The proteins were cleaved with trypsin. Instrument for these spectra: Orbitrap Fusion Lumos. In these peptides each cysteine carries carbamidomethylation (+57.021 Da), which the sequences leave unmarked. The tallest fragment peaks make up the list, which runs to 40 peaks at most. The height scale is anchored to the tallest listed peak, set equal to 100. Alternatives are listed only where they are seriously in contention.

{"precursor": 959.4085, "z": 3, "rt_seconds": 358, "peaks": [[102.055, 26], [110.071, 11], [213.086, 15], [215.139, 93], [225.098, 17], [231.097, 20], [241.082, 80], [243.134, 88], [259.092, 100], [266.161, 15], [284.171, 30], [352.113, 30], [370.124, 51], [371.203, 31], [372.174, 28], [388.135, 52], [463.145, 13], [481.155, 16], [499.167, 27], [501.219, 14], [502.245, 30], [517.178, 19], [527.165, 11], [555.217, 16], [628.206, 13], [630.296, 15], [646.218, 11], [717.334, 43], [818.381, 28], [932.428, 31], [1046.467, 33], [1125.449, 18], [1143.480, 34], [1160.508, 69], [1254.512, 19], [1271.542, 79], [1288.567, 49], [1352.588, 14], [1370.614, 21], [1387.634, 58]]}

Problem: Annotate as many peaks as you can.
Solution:
y2 +HK 284.17
y3 +S 371.20
y4 +M 502.25
y5 +Q 630.30
y6 +S 717.33
y7 +T 818.38
y8 +N 932.43
y9 +N 1046.47
y10 +N 1160.51
y11 +Q 1288.57
y12 +V 1387.63
b2 +IE 243.13
b3 +E 372.17
b4 +E 501.22
y2-18 266.16
y10-17 1143.48
y11-17 1271.54
y12-17 1370.61
a2 215.14
internal SH 225.10
internal EE-28 231.10
internal EE-18 241.08
internal EE 259.09
internal EEE-18 370.12
internal EEE 388.14
internal EEEE 517.18
imm E 102.06
imm H 110.07

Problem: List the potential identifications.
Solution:
1) IEEEEEEENGDSVVQNNNTSQMSHK | near certain

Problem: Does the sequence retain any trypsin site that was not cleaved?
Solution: None present.